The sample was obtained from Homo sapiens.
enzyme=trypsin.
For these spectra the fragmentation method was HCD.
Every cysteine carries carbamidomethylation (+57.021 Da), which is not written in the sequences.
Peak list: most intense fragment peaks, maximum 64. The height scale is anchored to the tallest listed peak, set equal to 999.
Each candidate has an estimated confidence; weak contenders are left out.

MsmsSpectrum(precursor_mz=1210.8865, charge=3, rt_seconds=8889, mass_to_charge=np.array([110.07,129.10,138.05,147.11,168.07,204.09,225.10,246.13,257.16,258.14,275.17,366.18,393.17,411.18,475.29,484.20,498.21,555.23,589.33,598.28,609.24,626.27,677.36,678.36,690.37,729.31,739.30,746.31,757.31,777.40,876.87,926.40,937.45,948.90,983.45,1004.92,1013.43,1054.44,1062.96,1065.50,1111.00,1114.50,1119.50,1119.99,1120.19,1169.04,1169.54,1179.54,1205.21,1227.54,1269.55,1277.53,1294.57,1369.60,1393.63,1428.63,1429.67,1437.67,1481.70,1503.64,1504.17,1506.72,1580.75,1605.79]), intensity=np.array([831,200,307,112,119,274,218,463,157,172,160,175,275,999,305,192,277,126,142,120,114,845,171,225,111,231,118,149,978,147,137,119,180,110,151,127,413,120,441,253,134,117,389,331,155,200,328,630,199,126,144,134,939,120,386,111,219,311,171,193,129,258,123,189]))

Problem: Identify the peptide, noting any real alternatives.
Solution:
  CIHSGAMPQNYQDSLGHEVIVN[Deamidated]NQCSTNSLQK | probable
  CIHSGAMPQNYQDSLGHEVIVNN[Deamidated]QCSTNSLQK | outside chance

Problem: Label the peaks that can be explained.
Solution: 411.18 -> b3, 757.31 -> b7, 1294.57 -> y11, 626.27 -> b6, 110.07 -> Imm-H, 1179.54 -> y10, 246.13 -> a2, 1062.96 -> b19 2+, 1013.43 -> b18 2+, 1119.50 -> b20 2+, 1393.63 -> y12, 1169.54 -> b21 2+ isotope, 1437.67 -> y25 2+, 475.29 -> y4, 498.21 -> b4, 393.17 -> b3-H2O, 1506.72 -> y13, 1065.50 -> y9, 729.31 -> a7, 225.10 -> int. HS, 129.10 -> y1-H2O, 1169.04 -> b21 2+, 1205.21 -> p-NH3 3+, 1605.79 -> y14, 937.45 -> y8, 366.18 -> int. HEV, 258.14 -> y2-NH3, 275.17 -> y2, 257.16 -> y2-H2O, 746.31 -> int. PQNYQD, 777.40 -> y7, 589.33 -> y5, 1277.53 -> y11-NH3, 1111.00 -> b20-NH3 2+, 1004.92 -> b18-NH3 2+, 555.23 -> b5, 1054.44 -> b19-NH3 2+, 598.28 -> a6, 739.30 -> b7-H2O, 147.11 -> y1, 690.37 -> y6, 948.90 -> b17 2+

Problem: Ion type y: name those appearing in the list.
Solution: y1, y2, y4, y5, y6, y7, y8, y9, y10, y11, y12, y13, y14 and y25.

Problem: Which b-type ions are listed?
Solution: b3, b4, b5, b6, b7, b17, b18, b19, b20 and b21.

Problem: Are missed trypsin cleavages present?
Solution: None present.